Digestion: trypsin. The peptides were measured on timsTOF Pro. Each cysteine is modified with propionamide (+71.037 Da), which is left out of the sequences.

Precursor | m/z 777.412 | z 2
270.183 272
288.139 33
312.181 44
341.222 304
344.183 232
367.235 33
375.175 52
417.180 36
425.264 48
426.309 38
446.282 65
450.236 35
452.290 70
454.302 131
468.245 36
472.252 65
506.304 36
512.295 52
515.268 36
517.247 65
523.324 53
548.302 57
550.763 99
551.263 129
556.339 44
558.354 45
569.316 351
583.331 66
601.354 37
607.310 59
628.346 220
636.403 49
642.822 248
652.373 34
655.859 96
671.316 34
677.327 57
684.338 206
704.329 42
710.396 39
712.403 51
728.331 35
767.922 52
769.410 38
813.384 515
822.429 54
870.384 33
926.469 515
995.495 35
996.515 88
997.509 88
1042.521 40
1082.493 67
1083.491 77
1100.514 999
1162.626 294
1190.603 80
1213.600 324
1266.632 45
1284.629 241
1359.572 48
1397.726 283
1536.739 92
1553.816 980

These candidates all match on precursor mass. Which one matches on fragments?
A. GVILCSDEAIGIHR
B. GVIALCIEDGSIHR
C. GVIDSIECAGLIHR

B
Count of matched b and y ions: 7 for A, 19 for B and 6 for C.

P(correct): 99%
Matched peaks: 270.183 b3; 288.139 internal-LC; 312.181 y2; 341.222 b4; 417.180 internal-CIE; 425.264 y3; 426.309 a5; 454.302 b5; 512.295 y4; 550.763 y9²⁺; 551.263 y9²⁺ 13C; 569.316 y5; 607.310 y10²⁺; 628.346 b6; 642.822 y11²⁺; 684.338 y6; 813.384 y7; 926.469 y8; 1042.521 b10; 1082.493 y9-H2O; 1083.491 y9-NH3; 1100.514 y9; 1213.600 y10; 1266.632 y11-H2O; 1284.629 y11; 1397.726 y12; 1553.816 p